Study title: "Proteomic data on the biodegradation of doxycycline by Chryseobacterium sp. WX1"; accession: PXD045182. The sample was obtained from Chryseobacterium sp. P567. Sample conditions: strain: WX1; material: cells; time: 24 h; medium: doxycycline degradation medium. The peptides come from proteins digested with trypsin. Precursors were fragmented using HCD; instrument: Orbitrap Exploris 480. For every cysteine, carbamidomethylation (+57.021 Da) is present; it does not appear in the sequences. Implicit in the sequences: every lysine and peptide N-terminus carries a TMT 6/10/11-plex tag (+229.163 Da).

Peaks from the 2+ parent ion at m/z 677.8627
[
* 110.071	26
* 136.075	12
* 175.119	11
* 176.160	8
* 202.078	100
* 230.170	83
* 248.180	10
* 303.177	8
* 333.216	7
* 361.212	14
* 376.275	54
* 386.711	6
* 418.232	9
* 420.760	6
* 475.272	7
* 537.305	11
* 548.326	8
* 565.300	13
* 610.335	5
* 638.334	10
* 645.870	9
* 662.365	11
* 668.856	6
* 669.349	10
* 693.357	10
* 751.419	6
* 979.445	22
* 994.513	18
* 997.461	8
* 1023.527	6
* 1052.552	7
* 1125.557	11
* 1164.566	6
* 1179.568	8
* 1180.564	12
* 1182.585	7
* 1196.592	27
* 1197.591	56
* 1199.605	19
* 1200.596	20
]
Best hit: MGFQNGDK (secure)
PTMs: only the fixed ones; Monoisotopic mass: 1353.7117 Da; Mass error: -0.6 ppm; Share of listed intensity explained: 41%; Bond coverage: 6 of 7; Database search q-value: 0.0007; Residues the ladder does not order: G6-D7
Fragment assignments: 230.170 (intact tag), 376.275 (y1), 979.445 (b7), 994.513 (y7), 361.212 (b1), 565.300 (b3), 537.305 (a3), 662.365 (y4), 669.349 (parent-NH3^2), 693.357 (b4), 418.232 (b2), 548.326 (y3), 333.216 (a1), 386.711 (y5-H2O^2), 668.856 (parent-H2O^2)